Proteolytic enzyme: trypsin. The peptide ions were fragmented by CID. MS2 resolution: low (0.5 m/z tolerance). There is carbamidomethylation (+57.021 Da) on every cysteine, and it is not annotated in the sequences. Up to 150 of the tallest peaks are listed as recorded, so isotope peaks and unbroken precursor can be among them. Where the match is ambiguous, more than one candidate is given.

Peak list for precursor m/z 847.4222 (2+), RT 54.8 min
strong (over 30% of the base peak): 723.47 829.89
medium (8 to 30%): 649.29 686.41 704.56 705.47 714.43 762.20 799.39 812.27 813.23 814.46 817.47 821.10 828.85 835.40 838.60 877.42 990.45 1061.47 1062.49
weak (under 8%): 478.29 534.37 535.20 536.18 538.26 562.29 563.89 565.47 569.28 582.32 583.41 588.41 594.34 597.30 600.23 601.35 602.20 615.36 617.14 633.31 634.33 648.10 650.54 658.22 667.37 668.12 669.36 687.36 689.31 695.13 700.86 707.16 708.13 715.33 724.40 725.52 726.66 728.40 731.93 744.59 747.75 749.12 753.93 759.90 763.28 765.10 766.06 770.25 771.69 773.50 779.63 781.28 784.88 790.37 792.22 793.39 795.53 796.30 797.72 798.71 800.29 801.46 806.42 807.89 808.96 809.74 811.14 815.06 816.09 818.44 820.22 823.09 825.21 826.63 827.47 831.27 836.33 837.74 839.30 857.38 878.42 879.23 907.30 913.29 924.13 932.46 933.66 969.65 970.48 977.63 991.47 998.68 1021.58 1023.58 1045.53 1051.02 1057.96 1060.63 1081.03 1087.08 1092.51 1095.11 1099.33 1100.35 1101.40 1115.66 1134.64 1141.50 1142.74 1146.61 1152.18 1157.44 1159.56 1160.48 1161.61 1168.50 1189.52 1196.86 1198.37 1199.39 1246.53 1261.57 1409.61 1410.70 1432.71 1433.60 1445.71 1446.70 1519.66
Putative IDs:
- FTPSTVAIDLNSGESR (prob. 99%)
Modified residues: none; Elemental formula: C72H116N20O27; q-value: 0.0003; Stretches of unproven order: F1-T2, P3-S4, T5-V6, G13-E14, S15-R16
Peak assignments:
mz,ion
723.47,y14^2
877.42,y8
1061.47,y10
838.60,p-H2O^2
762.20,y7
990.45,y9
714.43,y14-H2O^2
817.47,b8
1062.49,y10 iso1
799.39,b8-H2O
649.29,y6
686.41,b7-H2O
615.36,b6-H2O
878.42,y8 iso1
818.44,b8 iso1
991.47,y9 iso1
1045.53,b10
1445.71,y14
633.31,b6
932.46,b9
800.29,b8-H2O iso1
1159.56,b11
1432.71,b14
1261.57,y12
687.36,b7-H2O iso1
1246.53,b12
535.20,y5
1446.70,y14 iso1
763.28,y7 iso1
1433.60,b14 iso1